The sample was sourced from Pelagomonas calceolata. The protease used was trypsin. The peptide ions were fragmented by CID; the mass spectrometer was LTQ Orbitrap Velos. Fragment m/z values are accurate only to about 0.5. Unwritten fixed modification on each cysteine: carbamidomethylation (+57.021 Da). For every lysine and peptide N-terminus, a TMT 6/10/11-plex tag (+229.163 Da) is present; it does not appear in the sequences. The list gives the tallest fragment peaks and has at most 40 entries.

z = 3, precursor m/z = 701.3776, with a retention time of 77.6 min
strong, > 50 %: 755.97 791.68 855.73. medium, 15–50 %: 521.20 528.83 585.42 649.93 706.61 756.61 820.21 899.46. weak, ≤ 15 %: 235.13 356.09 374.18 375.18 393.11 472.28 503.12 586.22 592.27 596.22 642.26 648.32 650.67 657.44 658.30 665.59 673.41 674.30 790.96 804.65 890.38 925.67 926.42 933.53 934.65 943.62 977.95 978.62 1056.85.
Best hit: QAGVTQEILEIVAGASASE (99%)
Chemical formula: C87[13C]4H153N22[15N]O33; Precursor mass error: +0.2 ppm; Share of listed intensity explained: 77%; Bond coverage: 12 of 18; Measured neutral mass: 2101.111 Da; Order not shown by the fragments: Q1-V4, T5-E7, S18-E19
Peaks accounted for:
y(2)	235.13
y(4)	393.11
b(7) 2+	472.28
y(6)	521.20
b(8) 2+	528.83
b(4)	585.42
y(7)	592.27
b(10) 2+	649.93
y(8)-H2O	673.41
y(8)-H2O 13C	674.30
b(11) 2+	706.61
b(12) 2+	755.97
b(13) 2+	791.68
b(14) 2+	820.21
b(15) 2+	855.73
b(16) 2+	899.46
b(17)-H2O 2+ or b(7)-H2O	925.67
y(10)	933.53
b(7)	943.62